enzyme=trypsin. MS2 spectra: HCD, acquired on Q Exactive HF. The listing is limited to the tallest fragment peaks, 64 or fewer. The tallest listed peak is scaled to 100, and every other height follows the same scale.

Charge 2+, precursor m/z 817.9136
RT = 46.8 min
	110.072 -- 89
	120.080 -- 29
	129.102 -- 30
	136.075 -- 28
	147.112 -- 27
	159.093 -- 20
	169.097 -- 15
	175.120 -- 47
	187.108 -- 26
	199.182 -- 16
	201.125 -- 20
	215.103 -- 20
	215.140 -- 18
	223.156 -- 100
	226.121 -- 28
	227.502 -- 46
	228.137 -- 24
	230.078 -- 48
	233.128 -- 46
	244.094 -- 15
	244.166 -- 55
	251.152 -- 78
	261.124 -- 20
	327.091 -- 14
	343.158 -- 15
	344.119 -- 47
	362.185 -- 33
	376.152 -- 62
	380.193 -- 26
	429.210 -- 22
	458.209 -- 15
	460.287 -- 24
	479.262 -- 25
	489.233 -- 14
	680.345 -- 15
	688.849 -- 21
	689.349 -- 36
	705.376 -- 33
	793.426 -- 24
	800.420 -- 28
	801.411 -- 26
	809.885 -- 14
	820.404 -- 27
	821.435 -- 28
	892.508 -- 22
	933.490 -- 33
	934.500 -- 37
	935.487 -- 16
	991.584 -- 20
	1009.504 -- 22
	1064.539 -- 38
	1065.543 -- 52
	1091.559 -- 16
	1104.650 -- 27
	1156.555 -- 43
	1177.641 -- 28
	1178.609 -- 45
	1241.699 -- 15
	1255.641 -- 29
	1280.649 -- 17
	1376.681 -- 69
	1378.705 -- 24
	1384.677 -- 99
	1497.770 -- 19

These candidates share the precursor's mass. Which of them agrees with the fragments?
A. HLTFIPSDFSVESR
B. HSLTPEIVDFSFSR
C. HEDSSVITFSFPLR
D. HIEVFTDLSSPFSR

The answer is D. How many b and y ions match? 4 for A, 3 for B, 2 for C and 11 for D.

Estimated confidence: secure
Interpreted peaks: 110.07 [imm. H] | 120.08 [imm. F] | 175.12 [y1] | 223.16 [a2] | 251.15 [b2] | 362.19 [b3-H2O] | 380.19 [b3] | 479.26 [b4] | 680.35 [y6] | 793.43 [y7] | 1009.50 [y9] | 1156.56 [y10] | 1255.64 [y11] | 1384.68 [y12] | 1497.77 [y13]
Likely interfering peptide: NDGGLLMIDSETAGIK [z=2] - 147.11 [y1] | 230.08 [b2] | 344.12 [b4] | 820.40 [y8] | 933.49 [y9] | 1064.54 [y10]